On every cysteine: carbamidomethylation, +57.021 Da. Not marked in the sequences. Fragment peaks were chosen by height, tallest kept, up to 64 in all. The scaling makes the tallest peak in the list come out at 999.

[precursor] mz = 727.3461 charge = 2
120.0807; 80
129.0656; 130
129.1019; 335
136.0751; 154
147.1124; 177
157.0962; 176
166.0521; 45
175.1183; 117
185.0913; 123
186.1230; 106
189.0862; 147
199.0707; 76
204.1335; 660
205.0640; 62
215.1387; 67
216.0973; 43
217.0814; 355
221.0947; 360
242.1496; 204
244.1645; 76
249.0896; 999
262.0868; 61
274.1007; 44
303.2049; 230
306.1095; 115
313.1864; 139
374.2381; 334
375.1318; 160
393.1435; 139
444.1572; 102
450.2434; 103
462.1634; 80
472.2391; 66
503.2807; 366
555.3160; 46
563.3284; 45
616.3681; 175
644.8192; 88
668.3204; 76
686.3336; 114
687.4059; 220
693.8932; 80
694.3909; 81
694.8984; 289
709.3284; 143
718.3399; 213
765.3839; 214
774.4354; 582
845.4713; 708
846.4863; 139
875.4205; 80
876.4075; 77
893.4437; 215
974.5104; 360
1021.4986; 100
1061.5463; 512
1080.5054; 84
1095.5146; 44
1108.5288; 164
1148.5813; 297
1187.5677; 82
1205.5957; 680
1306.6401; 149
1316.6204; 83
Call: M(ox)TGSSEASAIEAVGK
Est. probability: 0.99
Formula: C58H100N16O25S; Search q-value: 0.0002; Order not shown by the fragments: none
Labelled peaks: {"y1": 147.11, "y2": 204.13, "y3": 303.20, "y4": 374.24, "y5": 503.28, "y6": 616.37, "y7": 687.41, "y8": 774.44, "y9": 845.47, "y10": 974.51, "y11": 1061.55, "y12": 1148.58, "y13": 1205.60, "y14": 1306.64, "b2": 249.09, "b3": 306.11, "b4": 393.14, "y1-18": 129.10, "y2-18": 186.12, "y14-18^2": 644.82, "b2-64": 185.09, "b4-18": 375.13, "b5-18": 462.16, "a2": 221.09, "precursor-18^2": 718.34, "int VG": 157.10, "int SE-28": 189.09, "int SE-18": 199.07, "int SE": 217.08}

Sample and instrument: The sample was digested using trypsin. The fragments were produced by HCD.